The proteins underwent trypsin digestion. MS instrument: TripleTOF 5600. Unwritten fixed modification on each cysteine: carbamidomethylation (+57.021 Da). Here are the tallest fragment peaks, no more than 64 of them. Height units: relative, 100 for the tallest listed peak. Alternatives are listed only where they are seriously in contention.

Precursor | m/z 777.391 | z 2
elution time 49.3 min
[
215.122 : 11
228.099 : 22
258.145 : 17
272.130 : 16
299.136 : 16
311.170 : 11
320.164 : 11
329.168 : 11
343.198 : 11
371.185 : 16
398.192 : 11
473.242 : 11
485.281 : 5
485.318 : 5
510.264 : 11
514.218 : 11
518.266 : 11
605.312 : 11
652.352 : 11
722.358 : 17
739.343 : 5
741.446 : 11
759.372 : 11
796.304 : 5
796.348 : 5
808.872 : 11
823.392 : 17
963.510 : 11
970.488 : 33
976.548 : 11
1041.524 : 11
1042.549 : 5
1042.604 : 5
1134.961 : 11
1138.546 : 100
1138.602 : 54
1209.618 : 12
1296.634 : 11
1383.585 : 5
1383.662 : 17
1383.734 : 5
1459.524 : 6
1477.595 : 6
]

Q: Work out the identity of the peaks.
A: y4 518.266, y6 +FG 722.358, y7 +T 823.392, y8 +F 970.488, y9 +A 1041.524, y10 +P 1138.546, y11 +A 1209.618, y11^2 605.312, y12 +S 1296.634, y13 +S 1383.662, b3 +VAS 258.145, y2-17 272.130

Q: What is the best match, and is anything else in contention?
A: VASSAPAFTFGQTNR (confidence 99%)

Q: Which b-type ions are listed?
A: b3.